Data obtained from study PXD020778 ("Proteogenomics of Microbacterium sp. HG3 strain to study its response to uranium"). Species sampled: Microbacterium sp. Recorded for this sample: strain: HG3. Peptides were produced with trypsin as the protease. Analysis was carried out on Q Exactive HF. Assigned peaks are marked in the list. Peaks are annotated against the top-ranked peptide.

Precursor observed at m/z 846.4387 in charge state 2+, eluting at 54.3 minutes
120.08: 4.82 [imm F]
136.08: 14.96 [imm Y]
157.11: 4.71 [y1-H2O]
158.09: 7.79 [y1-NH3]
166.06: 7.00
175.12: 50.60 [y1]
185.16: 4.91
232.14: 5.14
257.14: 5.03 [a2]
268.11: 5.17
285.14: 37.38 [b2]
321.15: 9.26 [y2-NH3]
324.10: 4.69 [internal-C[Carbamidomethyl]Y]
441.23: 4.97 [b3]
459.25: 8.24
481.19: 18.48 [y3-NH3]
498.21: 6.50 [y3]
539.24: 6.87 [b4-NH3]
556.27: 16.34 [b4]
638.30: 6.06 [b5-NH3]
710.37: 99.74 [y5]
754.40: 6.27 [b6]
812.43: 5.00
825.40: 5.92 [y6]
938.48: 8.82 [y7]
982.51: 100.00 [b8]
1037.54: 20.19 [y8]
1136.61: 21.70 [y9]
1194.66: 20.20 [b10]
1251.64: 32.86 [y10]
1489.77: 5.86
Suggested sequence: FHRDVVIDLVC[Carbamidomethyl]YR, near certain
Modifications: carbamidomethylation on C11 | Elemental formula: C76H118N22O20S | Precursor mass error: +0.9 ppm | Matched intensity: 93% | Backbone bonds with an ion: 9 of 12 | Measured neutral mass: 1690.863 Da | Order not shown by the fragments: F1-H2, L9-V10, C11-Y12